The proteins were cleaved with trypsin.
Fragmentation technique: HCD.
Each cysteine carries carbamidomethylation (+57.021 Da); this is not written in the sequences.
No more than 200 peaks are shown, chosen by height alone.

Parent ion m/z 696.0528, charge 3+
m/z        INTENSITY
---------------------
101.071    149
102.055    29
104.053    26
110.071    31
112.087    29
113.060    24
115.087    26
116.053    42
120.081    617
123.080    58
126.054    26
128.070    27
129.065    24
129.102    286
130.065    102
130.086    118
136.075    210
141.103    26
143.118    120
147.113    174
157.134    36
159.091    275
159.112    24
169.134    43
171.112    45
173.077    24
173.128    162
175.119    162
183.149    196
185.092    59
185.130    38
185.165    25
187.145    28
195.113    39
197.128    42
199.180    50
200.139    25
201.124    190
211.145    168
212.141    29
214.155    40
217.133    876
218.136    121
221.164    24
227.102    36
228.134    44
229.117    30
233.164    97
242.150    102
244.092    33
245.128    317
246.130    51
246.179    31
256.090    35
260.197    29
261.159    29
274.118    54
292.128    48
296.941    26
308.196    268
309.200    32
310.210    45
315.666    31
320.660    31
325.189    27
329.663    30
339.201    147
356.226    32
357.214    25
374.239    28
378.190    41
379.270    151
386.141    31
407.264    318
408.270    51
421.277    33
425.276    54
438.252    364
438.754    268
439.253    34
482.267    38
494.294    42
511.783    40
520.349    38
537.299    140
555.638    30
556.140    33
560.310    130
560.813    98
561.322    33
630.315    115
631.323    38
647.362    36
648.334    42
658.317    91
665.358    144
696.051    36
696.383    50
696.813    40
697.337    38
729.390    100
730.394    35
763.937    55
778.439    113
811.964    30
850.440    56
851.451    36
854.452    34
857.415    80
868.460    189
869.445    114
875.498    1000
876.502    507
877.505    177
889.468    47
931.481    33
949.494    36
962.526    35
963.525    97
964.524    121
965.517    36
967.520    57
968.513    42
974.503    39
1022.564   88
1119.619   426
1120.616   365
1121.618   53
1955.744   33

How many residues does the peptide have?
It has 18 residues.

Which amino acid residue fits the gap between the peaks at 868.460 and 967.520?
Gap of 99.060 observed, consistent with residue mass 99.068 for valine (V).

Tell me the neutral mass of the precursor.
Mass (neutral) 2085.137 Da, computed as (m/z − 1.00728) × 3.

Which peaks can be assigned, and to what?
  147.113 y1
  246.179 y2
  374.239 y3
  537.299 y4
  665.358 y5
  778.439 y6
  875.498 y7
  438.252 y7 2+
  1022.564 y8
  511.783 y8 2+
  1119.619 y9
  560.310 y9 2+
  201.124 b2
  658.317 b6
  868.460 b8
  967.520 b9
  129.102 y1-H2O
  130.086 y1-NH3
  356.226 y3-H2O
  357.214 y3-NH3
  648.334 y5-NH3
  850.440 b8-H2O
  949.494 b9-H2O
  173.128 a2
  696.051 parent 3+
  169.134 internal-VP-CO
  183.149 internal-PL-CO
  185.092 internal-SP
  195.113 internal-PP
  197.128 internal-VP
  200.139 internal-QV-CO
  211.145 internal-PL
  214.155 internal-LQ-CO
  217.133 internal-PF-CO
  228.134 internal-QV
  242.150 internal-LQ
  245.128 internal-PF
  274.118 internal-SW
  292.128 internal-QY
  308.196 internal-PPL
  310.210 internal-PLV
  339.201 internal-PLQ
  407.264 internal-PPLV
  729.390 internal-PLQYQV
  101.071 imm Q
  120.081 imm F
  136.075 imm Y
  159.091 imm W
  218.136 internal-PF-CO isotope
  246.130 internal-PF isotope
  309.200 internal-PPL isotope
  408.270 internal-PPLV isotope
  438.754 y7 2+ isotope
  439.253 y7 2+ 2nd isotope
  560.813 y9 2+ isotope
  696.383 parent 3+ isotope
  730.394 internal-PLQYQV isotope
  851.451 b8-H2O isotope
  876.502 y7 isotope
  877.505 y7 2nd isotope
  1120.616 y9 isotope
  1121.618 y9 2nd isotope

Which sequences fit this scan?
ISWSSPPLVPFPLQYQVK
Est. probability: 0.99

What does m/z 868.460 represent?
m/z 868.460 is due to b8, that is, the first 8 residues (ISWSSPPL), charge 1+.

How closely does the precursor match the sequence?
Calculation gives m/z 696.0506, hence an error of +3.2 ppm.